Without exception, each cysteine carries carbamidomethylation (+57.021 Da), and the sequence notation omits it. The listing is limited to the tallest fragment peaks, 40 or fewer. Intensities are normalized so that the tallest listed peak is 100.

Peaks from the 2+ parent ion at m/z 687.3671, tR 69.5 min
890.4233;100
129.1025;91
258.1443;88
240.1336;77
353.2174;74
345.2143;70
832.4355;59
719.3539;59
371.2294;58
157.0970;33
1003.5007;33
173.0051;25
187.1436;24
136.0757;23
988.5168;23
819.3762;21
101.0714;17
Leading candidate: GVTIIASGSDQPTK, 0.90
Calculated monoisotopic mass: 1372.7198 Da | Matched intensity: 76% | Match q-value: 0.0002 | Measured neutral mass: 1372.720 Da
Annotation:
101.0714 immonium Q
129.1025 a(2)
157.0970 b(2)
240.1336 b(3)-H2O
258.1443 b(3)
345.2143 y(3)
353.2174 b(4)-H2O
371.2294 b(4)
819.3762 y(8)
890.4233 y(9)
1003.5007 y(10)

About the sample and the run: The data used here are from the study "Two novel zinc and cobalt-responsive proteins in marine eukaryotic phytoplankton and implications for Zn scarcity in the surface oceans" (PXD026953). The digestion used trypsin. Instrument | Q Exactive.